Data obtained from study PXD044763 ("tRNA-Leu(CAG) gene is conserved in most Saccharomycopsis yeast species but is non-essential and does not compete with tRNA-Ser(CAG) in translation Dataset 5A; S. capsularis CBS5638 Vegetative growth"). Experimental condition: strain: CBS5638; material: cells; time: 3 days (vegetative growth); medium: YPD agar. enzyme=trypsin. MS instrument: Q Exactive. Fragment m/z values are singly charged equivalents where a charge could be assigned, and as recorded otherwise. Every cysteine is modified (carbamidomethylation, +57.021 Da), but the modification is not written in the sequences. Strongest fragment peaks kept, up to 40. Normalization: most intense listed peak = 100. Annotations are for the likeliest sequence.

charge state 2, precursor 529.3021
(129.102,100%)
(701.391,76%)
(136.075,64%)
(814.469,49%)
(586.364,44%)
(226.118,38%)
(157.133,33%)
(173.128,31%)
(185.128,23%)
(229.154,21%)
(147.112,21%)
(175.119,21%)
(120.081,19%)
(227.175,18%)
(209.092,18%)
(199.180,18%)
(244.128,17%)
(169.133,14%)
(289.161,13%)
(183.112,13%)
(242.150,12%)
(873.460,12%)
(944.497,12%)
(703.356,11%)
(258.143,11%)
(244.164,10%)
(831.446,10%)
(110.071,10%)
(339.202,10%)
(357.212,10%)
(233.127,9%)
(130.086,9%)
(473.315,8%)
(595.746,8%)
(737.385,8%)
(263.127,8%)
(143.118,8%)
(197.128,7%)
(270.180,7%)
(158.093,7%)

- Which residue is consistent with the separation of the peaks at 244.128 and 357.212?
  It works out to 113.084, which fits leucine or isoleucine (L/I) (residue mass 113.084).

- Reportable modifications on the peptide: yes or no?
  No.

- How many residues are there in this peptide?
  9 amino acid residues.

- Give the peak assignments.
  175.12  y1 +R
289.16  y2 +N
586.36  y5 +ALI
701.39  y6 +D
814.47  y7 +L
244.13  b2 +DK
357.21  b3 +L
158.09  y1-NH3
226.12  b2-H2O
339.20  b3-H2O

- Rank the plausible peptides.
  {"DKLDALINR": "99%"}

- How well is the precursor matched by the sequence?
  A theoretical m/z of 529.3037 puts the error at -2.9 ppm.

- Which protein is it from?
  Malate dehydrogenase (DASC09_047050, A0AAV5QS28, Saccharomycopsis crataegensis), residues 214 to 222.